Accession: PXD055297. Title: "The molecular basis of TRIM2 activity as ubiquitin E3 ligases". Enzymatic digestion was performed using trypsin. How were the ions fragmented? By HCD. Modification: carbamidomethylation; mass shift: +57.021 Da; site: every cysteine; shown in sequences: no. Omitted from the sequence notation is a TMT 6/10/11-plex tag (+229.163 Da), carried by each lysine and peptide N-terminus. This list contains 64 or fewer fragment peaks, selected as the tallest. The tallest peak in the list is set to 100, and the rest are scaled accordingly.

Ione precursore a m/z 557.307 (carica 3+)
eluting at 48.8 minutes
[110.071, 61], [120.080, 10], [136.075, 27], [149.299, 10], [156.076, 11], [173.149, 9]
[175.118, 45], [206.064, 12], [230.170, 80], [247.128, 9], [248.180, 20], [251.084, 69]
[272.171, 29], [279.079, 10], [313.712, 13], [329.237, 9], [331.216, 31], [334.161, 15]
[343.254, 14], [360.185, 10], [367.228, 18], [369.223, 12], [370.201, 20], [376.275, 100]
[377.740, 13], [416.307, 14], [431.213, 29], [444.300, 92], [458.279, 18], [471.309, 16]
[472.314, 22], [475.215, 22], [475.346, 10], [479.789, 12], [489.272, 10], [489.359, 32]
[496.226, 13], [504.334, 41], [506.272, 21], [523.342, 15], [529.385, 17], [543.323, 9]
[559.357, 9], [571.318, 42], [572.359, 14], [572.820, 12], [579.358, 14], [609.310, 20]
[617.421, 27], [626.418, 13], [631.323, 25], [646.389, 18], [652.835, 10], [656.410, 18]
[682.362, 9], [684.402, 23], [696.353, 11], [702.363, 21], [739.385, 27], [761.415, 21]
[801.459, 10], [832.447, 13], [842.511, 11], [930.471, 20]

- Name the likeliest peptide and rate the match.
  HLSDGVADSGLTLR
Match probability: 0.99

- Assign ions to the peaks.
  110.071 -> H immonium, 175.118 -> y1, 230.170 -> cleaved tag, 367.228 -> b1, 370.201 -> b5++, 559.357 -> y5, 646.389 -> y6, 682.362 -> b4, 739.385 -> b5, 761.415 -> y7, 832.447 -> y8
Likely interfering peptide: TANDAVELHIK (3+, m/z 556.99): 376.275 -> y1, 489.359 -> y2, 626.418 -> y3, 631.323 -> b4, 702.363 -> b5, 930.471 -> b7